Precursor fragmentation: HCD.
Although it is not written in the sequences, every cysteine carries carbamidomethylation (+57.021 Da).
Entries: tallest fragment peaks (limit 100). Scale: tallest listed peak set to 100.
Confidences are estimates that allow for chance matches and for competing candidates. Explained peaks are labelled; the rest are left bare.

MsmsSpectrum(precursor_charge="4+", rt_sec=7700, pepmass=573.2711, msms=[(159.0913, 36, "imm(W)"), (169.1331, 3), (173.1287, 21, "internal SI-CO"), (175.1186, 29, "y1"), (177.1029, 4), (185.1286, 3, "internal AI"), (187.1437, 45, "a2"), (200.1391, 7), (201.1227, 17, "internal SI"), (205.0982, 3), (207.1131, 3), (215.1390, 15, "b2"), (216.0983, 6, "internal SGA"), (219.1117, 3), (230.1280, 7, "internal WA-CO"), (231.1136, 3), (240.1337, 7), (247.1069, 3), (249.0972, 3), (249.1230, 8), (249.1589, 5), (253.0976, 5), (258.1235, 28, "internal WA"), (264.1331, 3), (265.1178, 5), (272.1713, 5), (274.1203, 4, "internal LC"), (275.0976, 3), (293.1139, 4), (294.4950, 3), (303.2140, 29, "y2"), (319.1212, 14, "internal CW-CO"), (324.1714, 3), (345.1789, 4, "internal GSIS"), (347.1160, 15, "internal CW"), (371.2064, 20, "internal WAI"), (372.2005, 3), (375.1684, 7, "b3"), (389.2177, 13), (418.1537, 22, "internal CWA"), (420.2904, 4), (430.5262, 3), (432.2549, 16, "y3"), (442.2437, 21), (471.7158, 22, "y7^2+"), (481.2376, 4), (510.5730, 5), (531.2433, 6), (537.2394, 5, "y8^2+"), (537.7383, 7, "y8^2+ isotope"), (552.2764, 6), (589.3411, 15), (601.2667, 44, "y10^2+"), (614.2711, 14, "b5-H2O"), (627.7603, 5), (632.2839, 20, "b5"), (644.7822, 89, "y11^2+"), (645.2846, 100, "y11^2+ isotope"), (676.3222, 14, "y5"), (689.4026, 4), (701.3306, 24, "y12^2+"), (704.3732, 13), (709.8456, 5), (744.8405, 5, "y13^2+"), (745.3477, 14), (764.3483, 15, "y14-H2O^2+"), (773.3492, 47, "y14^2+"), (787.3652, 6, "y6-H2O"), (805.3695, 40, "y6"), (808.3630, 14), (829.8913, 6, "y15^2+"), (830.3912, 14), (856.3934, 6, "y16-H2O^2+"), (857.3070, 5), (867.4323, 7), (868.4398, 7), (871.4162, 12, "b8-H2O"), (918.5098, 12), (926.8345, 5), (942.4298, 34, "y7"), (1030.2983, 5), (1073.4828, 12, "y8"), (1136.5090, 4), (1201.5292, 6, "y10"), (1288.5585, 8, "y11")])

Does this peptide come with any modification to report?
No reportable modification.

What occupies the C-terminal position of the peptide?
Arginine, i.e. R.

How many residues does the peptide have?
Residue count: 20.

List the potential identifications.
1. TLCWAIGSISGAMHEEDEKR (prob. 0.99)